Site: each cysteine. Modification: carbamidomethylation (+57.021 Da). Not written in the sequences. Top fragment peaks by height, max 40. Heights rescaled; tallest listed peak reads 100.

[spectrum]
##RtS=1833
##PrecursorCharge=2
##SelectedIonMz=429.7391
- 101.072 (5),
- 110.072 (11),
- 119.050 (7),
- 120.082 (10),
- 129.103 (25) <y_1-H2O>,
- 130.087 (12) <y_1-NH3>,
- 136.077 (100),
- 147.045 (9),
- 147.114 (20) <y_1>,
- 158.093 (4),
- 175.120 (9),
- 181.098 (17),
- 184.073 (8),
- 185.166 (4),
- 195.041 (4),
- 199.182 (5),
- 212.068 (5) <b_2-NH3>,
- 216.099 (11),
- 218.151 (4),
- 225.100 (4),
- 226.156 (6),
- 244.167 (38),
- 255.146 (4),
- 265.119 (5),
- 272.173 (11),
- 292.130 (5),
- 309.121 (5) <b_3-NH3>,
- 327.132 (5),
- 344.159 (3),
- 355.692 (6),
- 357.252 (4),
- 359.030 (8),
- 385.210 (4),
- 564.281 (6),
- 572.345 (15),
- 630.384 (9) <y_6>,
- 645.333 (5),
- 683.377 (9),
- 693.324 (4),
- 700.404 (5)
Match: NNPSSLVK
Confidence: 0.90
Mods: none
Molecular formula: C36H63N11O13
Calculated mass: 857.4607 Da
Precursor error: +3.5 ppm
Bond coverage: 2 of 7
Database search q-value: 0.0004
Protein match: Probable NADPH dehydrogenase (CAALFM_C601420CA, Q5A4J9)
Protein's organism: Candida albicans

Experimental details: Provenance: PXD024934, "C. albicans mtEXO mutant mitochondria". The sample was prepared from Candida albicans. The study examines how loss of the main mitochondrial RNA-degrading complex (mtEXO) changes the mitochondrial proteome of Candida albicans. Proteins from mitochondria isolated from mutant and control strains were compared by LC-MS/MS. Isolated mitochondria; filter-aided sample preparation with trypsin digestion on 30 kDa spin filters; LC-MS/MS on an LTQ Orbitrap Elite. Proteolytic enzyme: trypsin. Precursors were fragmented using HCD; instrument: LTQ Orbitrap Elite.